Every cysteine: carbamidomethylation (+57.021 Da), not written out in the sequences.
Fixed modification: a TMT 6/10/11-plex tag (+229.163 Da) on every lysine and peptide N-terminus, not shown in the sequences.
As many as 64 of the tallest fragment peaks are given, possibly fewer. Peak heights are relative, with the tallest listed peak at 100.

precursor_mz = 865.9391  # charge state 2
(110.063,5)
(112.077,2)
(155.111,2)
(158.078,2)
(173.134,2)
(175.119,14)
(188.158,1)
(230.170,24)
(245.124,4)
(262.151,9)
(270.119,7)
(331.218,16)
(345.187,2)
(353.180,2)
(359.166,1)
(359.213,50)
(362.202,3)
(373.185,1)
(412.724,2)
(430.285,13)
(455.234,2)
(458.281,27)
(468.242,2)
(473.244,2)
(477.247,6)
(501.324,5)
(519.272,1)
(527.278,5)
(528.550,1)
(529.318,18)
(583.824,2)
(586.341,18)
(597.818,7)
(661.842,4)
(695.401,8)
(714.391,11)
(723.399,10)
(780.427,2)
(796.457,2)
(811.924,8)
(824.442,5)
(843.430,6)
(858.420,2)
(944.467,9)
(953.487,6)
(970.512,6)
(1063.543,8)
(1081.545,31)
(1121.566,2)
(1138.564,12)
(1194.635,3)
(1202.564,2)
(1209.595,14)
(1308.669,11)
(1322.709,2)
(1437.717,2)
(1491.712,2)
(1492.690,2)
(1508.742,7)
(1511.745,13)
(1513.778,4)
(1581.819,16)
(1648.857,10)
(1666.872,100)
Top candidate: EVAGHTEQLQM(ox)SR
Assignment confidence: confident, 99%
Modifications: oxidation on M11
Formula: C68[13C]4H120N21[15N]O25S
Calculated mass: 1729.8620 Da
Precursor mass error: +0.9 ppm
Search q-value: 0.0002
Protein match: Keratin, type I cytoskeletal 19 (KRT19, P08727)
Ion assignments: {"y1": 175.119, "y2": 262.151, "y10": 1202.564, "b1": 359.213, "b2": 458.281, "b3": 529.318, "b4": 586.341, "b5": 723.399, "b6": 824.442, "b6++": 412.724, "b7": 953.487, "b7++": 477.247, "b8": 1081.545, "b9": 1194.635, "b9++": 597.818, "b10++": 661.842, "y2-NH3": 245.124, "y3-CH4SO": 345.187, "y4-CH4SO": 473.244, "y6-CH4SO": 714.391, "y7-CH4SO": 843.430, "y10-CH4SO": 1138.564, "y11-CH4SO": 1209.595, "y12-CH4SO": 1308.669, "b7-H2O++": 468.242, "b8-H2O": 1063.543, "a1": 331.218, "a2": 430.285, "a3": 501.324, "a5": 695.401, "tag ion": 230.170}

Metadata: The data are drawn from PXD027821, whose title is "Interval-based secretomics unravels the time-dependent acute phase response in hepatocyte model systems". The sample was taken from Homo sapiens. Sample details: material: secretome (cell culture supernatant). Digestion enzyme: trypsin. Analysis was carried out on Q Exactive.